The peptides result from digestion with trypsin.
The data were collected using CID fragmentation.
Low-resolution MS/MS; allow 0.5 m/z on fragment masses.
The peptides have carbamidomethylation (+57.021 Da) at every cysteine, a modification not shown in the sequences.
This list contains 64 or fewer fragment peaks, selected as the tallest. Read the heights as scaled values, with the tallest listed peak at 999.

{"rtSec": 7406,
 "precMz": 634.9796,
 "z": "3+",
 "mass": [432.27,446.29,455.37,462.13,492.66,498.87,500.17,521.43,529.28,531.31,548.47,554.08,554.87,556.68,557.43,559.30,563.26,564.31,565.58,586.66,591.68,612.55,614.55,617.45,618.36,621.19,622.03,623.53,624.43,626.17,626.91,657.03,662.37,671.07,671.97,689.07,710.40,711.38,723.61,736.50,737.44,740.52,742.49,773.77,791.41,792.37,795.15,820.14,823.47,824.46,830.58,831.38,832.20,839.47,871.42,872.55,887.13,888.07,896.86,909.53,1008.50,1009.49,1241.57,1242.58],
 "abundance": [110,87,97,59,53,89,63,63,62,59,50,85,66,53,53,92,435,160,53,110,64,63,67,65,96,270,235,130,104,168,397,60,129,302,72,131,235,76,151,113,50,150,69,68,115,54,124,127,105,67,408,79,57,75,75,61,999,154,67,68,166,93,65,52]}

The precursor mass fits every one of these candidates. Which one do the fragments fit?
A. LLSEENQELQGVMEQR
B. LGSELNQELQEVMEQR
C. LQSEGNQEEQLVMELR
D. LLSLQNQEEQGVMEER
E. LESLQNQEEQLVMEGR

Selected: B, LGSELNQELQEVMEQR.

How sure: firm
Peaks accounted for: 432.27 [y3]; 500.17 [b5]; 563.26 [y4]; 564.31 [y4 M+1]; 621.19 [b11++]; 662.37 [y5]; 671.07 [b12++]; 736.50 [b13++]; 742.49 [b7]; 791.41 [y6]; 792.37 [y6 M+1]; 823.47 [y13++]; 871.42 [b8]; 1241.57 [b11]; 1242.58 [b11 M+1]